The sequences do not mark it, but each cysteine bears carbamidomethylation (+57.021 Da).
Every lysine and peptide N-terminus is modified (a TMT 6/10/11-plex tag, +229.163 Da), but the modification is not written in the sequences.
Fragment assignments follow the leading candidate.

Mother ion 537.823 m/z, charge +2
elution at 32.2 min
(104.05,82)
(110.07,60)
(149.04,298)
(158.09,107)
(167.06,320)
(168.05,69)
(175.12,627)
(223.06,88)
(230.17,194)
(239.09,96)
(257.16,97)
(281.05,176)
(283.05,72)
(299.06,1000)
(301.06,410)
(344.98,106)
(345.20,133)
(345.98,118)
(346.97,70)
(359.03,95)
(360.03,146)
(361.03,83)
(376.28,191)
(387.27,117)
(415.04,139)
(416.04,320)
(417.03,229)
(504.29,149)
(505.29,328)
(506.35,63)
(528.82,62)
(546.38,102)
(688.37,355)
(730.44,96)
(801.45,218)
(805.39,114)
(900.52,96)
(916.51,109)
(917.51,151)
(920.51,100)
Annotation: y1 (175.12) | y3 (387.27) | y6 (730.44) | b1 (345.20) | b4 (688.37) | b5 (801.45) | b6 (900.52) | y1-NH3 (158.09) | y2-NH3 (257.16) | parent-H2O 2+ (528.82) | cleaved tag (230.17)
Putative peptide: DLTEIVR
Estimated probability: 95%
Modified residues: only the fixed ones
Formula: C44[13C]4H84N11[15N]O15
Theoretical neutral mass: 1073.6284 Da
Share of listed intensity explained: 28%
Backbone bonds with an ion: 4 of 6
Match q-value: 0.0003
Order not fixed by the main ion series: L2-E4

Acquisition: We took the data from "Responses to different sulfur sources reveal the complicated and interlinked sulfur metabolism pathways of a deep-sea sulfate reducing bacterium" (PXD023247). Sample origin: Oceanidesulfovibrio marinus. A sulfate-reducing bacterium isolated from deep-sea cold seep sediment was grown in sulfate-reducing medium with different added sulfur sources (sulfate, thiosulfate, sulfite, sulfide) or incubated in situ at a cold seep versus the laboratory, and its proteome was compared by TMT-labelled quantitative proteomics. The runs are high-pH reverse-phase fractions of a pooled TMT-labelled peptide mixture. Sample details: run type: fraction series; strain: CS1; material: cells. Proteolysis was carried out with trypsin. Fragmentation: HCD; instrument: Q Exactive Plus.